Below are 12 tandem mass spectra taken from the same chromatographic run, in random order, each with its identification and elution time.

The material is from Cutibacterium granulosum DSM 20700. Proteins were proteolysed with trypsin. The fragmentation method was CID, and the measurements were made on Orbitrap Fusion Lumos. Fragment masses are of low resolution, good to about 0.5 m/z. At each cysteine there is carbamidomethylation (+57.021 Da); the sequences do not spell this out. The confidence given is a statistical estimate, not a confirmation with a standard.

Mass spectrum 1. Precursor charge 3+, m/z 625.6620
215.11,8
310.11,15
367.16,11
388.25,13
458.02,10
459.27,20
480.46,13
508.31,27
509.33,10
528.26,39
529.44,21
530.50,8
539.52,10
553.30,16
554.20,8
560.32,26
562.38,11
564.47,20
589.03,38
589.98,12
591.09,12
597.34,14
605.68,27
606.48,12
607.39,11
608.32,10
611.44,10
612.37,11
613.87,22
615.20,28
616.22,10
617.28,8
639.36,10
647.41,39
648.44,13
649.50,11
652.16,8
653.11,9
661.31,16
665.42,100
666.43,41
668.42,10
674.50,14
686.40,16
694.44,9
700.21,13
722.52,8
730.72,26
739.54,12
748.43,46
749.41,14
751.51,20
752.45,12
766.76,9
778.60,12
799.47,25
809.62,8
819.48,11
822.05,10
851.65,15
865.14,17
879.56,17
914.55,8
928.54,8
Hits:
1. VDEALSAIEQATSTAQLK - high
Fragment assignments: y(13)-18^2 665.42; y(7) 748.43; y(6) 647.41; b(5) 528.26; y(5) 560.32; b(8) 799.47; y(4) 459.27; b(11)^2 564.47; b(17)^2 865.14; b(7) 686.40; b(6)-18 597.34; y(13)^2 674.50; y(7)+i 749.41; y(6)+i 648.44; y(3) 388.25; y(8) 819.48; b(2) 215.11; b(9) 928.54
Eluted at 63.4 min

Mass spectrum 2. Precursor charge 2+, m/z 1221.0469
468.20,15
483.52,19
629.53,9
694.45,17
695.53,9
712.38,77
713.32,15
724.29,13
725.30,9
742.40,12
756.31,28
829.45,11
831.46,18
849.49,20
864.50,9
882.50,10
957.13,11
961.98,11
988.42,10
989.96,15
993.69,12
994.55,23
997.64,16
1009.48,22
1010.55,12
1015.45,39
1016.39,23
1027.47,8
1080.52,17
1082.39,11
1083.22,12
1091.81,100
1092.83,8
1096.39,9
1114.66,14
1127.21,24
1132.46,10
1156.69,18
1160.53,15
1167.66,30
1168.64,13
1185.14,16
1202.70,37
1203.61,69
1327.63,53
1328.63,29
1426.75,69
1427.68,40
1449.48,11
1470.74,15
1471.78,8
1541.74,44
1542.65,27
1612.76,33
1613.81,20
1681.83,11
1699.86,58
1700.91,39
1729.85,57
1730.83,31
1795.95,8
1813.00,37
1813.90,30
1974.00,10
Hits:
1. STAPSGQLSADVCSACHPFYTGK - high
Fragment assignments: y(20)^2 1091.81; y(6) 712.38; y(12) 1426.75; y(15) 1699.86; b(17) 1729.85; y(11) 1327.63; y(13) 1541.74; y(12)+i 1427.68; y(15)+i 1700.91; b(11) 1015.45; y(16) 1813.00; y(14) 1612.76; b(17)+i 1730.83; y(10) 1167.66; y(16)+i 1813.90; y(11)+i 1328.63; y(13)+i 1542.65; y(21)^2 1127.21; b(11)+i 1016.39; y(8) 1009.48; y(7) 849.49; y(14)+i 1613.81; y(7)-18 831.46; y(9) 1080.52; y(6)-18 694.45; b(11)-18 997.64; y(6)+i 713.32; y(4) 468.20; b(12) 1114.66; y(10)+i 1168.64; b(8)-18 724.29; b(8) 742.40; y(8)+i 1010.55; y(15)-18 1681.83; b(9) 829.45; b(19) 1974.00; b(10)-18 882.50; y(6)-18+i 695.53; b(7) 629.53; y(16)-17 1795.95
Eluted at 42.3 min

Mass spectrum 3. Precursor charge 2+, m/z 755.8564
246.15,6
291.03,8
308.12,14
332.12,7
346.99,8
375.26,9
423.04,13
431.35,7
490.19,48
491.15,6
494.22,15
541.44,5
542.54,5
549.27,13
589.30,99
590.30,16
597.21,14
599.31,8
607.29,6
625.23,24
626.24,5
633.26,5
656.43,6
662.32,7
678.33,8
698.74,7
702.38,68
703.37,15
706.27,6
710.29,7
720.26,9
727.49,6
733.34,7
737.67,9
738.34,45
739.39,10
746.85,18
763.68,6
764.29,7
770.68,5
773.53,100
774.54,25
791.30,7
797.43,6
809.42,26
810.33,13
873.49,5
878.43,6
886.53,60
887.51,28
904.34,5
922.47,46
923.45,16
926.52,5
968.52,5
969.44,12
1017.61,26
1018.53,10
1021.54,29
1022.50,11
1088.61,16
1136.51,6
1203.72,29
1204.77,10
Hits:
1. FCDAMLAIVDEAR - high
Fragment assignments: y(7) 773.53; y(5) 589.30; y(6) 702.38; y(8) 886.53; y(4) 490.19; b(8) 922.47; b(6) 738.34; y(11) 1203.72; b(9) 1021.54; y(8)+i 887.51; y(9) 1017.61; b(7) 809.42; y(7)+i 774.54; b(5) 625.23; prec-18^2 746.85; b(8)+i 923.45; y(5)+i 590.30; y(10) 1088.61; y(6)+i 703.37; b(4) 494.22; a(5) 597.21; b(2) 308.12; b(3) 423.04; b(7)+i 810.33; b(9)+i 1022.50; b(6)+i 739.39; y(9)+i 1018.53; y(11)+i 1204.77; y(3) 375.26; b(6)-18 720.26; b(7)-18 791.30; a(6) 710.29; y(4)+i 491.15; b(5)-18 607.29; y(2) 246.15; b(10) 1136.51; b(5)+i 626.24; b(8)-18 904.34
Eluted at 65.8 min

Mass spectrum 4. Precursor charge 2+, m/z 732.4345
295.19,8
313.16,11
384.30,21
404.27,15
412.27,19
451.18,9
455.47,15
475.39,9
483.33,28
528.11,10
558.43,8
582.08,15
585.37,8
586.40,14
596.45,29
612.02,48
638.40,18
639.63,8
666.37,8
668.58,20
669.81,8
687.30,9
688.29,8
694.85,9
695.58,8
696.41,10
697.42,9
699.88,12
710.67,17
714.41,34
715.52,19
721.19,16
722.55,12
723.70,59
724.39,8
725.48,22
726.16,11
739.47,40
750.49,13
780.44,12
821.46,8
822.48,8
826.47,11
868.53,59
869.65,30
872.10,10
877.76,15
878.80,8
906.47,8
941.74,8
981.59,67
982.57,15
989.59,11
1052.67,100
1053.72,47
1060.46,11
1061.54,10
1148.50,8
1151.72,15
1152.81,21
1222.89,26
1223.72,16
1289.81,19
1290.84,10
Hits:
1. KLAVALETYATKR - high
Fragment assignments: y(9) 1052.67; y(8) 981.59; prec-18^2 723.70; y(7) 868.53; y(11)^2 612.02; y(9)+i 1053.72; y(6) 739.47; y(7)+i 869.65; b(6) 596.45; b(5) 483.33; b(7) 725.48; a(4) 384.30; y(12)^2 668.58; b(4) 412.27; b(12) 1289.81; y(5) 638.40; y(3) 404.27; a(5) 455.47; y(8)+i 982.57; y(10) 1151.72; b(3) 313.16; b(8) 826.47; b(9) 989.59; b(12)+i 1290.84; y(4) 475.39; b(3)-18 295.19; prec-17^2 724.39
Eluted at 28.5 min

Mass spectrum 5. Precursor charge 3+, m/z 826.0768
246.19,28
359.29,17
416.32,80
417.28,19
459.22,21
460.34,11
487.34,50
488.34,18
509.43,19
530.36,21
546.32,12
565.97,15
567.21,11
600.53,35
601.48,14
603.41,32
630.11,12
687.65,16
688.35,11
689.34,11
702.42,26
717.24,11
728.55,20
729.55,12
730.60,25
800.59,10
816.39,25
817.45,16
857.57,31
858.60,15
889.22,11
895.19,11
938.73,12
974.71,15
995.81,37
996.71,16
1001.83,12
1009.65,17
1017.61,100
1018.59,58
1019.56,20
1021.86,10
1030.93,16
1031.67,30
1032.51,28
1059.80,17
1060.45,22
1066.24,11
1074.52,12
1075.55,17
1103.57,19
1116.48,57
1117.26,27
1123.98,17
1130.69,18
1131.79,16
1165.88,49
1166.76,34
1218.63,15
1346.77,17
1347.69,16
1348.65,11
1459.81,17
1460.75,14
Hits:
1. VMVEAGTQSEADQICEQLAGIVK - high
Fragment assignments: y(9) 1017.61; y(4) 416.32; y(9)+i 1018.59; b(21)^2 1116.48; y(5) 487.34; b(22)^2 1165.88; b(18)^2 995.81; y(6) 600.53; y(8) 857.57; y(2) 246.19; b(14)^2 730.60; b(8) 816.39; b(4) 459.22; b(5) 530.36; y(7) 728.55; y(4)+i 417.28; y(9)^2 509.43; b(11) 1103.57; y(10) 1130.69; y(5)+i 488.34; y(21)^2 1123.98; y(19)^2 1009.65; b(13) 1346.77; b(14) 1459.81; b(20)^2 1059.80; y(3) 359.29; b(8)+i 817.45; b(19)^2 1030.93; b(13)+i 1347.69; y(12)^2 687.65; y(8)+i 858.60; y(10)^2 565.97; b(12) 1218.63; b(14)+i 1460.75; y(6)+i 601.48; y(11)^2 630.11; y(20)^2 1074.52; y(7)+i 729.55; b(7) 688.35; y(16)^2 895.19
Eluted at 68.9 min

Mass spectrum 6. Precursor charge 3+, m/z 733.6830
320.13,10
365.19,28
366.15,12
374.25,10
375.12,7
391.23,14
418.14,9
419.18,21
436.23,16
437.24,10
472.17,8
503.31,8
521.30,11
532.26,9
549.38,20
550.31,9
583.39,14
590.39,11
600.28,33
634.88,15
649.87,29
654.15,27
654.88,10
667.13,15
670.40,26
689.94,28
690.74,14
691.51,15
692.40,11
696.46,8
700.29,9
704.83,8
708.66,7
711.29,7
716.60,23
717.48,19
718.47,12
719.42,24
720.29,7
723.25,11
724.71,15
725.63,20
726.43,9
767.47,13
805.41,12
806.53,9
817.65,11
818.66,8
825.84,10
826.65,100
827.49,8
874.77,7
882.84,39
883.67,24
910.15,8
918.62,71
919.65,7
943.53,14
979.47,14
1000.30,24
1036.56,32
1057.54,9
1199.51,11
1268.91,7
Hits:
1. SNYALWSAHLNHNTSEAQR - high
Fragment assignments: y(15)^2 882.84; b(3) 365.19; y(11)^2 654.15; b(4)-17 419.18; b(5) 549.38; b(4) 436.23; y(6) 691.51; y(7) or b(14)^2 805.41; y(5) 590.39; a(5) 521.30; y(3) 374.25; y(14)^2 825.84; b(5)+i 550.31; b(4)-18 418.14; b(5)-17 532.26; y(4) 503.31; y(18)^3 704.83; y(8)^2 472.17
Eluted at 30.1 min

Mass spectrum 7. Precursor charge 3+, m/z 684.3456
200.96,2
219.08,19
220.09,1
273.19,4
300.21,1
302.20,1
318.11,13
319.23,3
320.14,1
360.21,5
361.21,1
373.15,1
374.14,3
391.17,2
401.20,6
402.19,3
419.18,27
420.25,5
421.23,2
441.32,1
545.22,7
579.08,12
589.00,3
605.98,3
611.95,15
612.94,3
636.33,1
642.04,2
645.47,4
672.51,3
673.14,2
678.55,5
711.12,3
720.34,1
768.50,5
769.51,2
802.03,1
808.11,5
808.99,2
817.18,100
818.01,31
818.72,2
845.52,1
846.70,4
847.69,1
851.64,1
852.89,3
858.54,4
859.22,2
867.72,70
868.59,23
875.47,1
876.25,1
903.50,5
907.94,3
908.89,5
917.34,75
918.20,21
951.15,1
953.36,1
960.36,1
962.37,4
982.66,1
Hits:
1. SMVTPDMIGHTIGVHDGRK - high
Fragment assignments: y(15)^2 817.18; y(17)^2 917.34; y(16)^2 867.72; b(4) 419.18; b(2) 219.08; y(17)^3 611.95; b(3) 318.11; b(4)-18 401.20; b(4)+i 420.25; y(3) 360.21; y(12)^2 645.47; y(11)^2 589.00; y(17)-18^2 907.94; a(4) 391.17; b(2)-18 200.96; y(3)+i 361.21
Eluted at 35.5 min

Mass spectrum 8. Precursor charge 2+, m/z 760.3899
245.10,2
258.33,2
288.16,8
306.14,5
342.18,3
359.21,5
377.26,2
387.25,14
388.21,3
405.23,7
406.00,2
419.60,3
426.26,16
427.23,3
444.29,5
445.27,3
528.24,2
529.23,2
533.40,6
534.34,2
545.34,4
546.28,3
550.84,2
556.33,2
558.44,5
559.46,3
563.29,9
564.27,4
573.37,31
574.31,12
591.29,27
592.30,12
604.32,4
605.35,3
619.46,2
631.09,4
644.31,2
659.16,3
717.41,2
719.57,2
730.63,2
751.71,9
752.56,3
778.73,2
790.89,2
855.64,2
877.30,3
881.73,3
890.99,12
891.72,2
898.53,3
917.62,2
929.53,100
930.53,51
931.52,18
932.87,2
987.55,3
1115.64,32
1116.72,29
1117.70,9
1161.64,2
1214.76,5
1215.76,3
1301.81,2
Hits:
1. AFSVWPDLANLMR - high
Fragment assignments: y(8) 929.53; y(8)+i 930.53; y(9) 1115.64; b(5)-18 573.37; b(5) 591.29; b(4)-18 387.25; b(5)-18+i 574.31; b(5)+i 592.30; prec-18^2 751.71; a(5) 563.29; b(3)-18 or y(2)-18 288.16; b(4) 405.23; y(4) 533.40; y(9)^2 558.44; y(6)^2 359.21; y(5) 604.32; b(9) 987.55; b(8)-18 898.53; y(11) 1301.81; a(4) 377.26; y(4)+i 534.34
Eluted at 76.4 min

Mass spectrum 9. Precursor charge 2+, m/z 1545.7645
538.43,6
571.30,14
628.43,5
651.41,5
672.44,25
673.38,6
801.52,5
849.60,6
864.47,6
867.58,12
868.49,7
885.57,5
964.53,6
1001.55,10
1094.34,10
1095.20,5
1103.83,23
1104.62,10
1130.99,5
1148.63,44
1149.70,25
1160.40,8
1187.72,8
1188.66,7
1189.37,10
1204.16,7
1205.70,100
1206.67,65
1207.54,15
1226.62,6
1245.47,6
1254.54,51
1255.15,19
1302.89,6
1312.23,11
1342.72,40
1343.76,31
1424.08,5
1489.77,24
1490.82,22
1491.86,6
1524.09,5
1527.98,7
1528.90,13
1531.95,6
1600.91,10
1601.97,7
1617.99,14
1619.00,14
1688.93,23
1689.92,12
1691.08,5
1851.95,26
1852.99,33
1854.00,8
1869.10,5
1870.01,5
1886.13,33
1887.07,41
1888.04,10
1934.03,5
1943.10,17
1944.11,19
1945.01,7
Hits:
1. VQQIDTSIPTGVYAQFHGPSYETPAEVR - high
Fragment assignments: y(11) 1205.70; y(11)+i 1206.67; y(23)^2 1254.54; y(10) 1148.63; b(17)+i 1887.07; y(12) 1342.72; b(17) 1886.13; y(16)+i 1852.99; y(12)+i 1343.76; y(16) 1851.95; y(10)+i 1149.70; y(6) 672.44; y(13) 1489.77; y(15) 1688.93; y(20)^2 1103.83; y(13)+i 1490.82; b(18)+i 1944.11; b(18) 1943.10; y(14) 1617.99; y(14)+i 1619.00; y(5) 571.30; b(8)-18 867.58; y(15)+i 1689.92; y(14)-17 1600.91; y(21)^2 1160.40; y(11)-18 1187.72; y(6)+i 673.38; y(24)-18^2 1302.89; y(17)-17 1934.03; b(8) 885.57; b(17)-17+i 1870.01; y(7) 801.52; b(17)-17 1869.10
Eluted at 59.0 min

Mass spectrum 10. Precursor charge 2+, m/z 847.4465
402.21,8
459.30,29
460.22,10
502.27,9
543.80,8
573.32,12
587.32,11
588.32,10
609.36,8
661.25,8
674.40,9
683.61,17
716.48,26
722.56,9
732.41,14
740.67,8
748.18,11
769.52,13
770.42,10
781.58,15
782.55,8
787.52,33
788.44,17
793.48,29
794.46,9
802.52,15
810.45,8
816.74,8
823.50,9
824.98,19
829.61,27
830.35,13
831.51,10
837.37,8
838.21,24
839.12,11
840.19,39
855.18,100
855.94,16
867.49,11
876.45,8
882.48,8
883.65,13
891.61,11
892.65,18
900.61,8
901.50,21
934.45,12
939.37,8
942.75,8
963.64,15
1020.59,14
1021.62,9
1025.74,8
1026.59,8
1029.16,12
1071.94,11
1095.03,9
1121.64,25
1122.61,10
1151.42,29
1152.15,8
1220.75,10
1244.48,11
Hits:
1. VKDMVTGAVALAEYAR - fairly high
Fragment assignments: y(7) 793.48; y(11) 1121.64; b(9) 901.50; y(8) 892.65; b(8) 802.52; y(9) 963.64; y(10) 1020.59; b(5) 573.32; y(12) 1220.75; y(11)+i 1122.61; b(6) 674.40; y(6) 722.56; y(7)+i 794.46; y(10)+i 1021.62; y(5) 609.36
Eluted at 60.6 min

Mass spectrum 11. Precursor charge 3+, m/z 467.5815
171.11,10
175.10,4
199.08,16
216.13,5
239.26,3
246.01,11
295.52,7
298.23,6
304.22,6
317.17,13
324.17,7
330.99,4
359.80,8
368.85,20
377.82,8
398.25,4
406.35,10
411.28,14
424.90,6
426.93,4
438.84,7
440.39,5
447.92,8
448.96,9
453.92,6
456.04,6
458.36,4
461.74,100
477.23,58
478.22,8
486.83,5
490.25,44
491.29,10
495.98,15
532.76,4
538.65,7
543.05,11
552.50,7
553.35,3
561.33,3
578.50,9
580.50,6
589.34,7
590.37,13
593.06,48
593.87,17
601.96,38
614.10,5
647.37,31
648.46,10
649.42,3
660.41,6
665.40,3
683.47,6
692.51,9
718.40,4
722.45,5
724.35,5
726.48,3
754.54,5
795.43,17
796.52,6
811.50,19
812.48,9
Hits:
1. QIDRLDAVWER - fairly high
Fragment assignments: prec-18^3 461.74; y(3) 490.25; y(3)+i 491.29; y(4) 589.34; y(5) 660.41; y(9)^2 580.50; y(2) 304.22; y(1) 175.10
Eluted at 42.1 min

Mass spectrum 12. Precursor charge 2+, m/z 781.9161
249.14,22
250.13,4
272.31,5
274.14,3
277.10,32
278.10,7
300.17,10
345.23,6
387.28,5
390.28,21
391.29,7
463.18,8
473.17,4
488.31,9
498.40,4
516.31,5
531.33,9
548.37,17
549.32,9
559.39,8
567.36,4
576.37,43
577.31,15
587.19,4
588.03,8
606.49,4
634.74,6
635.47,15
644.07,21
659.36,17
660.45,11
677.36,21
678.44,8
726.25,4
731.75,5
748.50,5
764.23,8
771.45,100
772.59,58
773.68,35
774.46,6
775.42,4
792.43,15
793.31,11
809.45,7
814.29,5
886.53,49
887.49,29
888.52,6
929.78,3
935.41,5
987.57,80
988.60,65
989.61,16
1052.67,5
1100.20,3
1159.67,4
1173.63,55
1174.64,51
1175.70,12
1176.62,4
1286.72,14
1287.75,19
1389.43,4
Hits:
1. LYLWTDPDATIVR - high
Fragment assignments: y(7) 771.45; y(9) 987.57; y(7)+i 772.59; y(10) 1173.63; y(10)+i 1174.64; y(8) 886.53; b(4) 576.37; b(2) 277.10; y(8)+i 887.49; a(2) 249.14; b(5) 677.36; y(11)^2 644.07; b(3) 390.28; a(4) 548.37; b(5)-18 659.36; b(4)+i 577.31; b(6) 792.43; y(11) 1286.72; y(4) 488.31; y(5) 559.39; b(5)+i 678.44; b(3)+i 391.29; y(3) 387.28; b(10) 1176.62; y(2) 274.14
Eluted at 65.8 min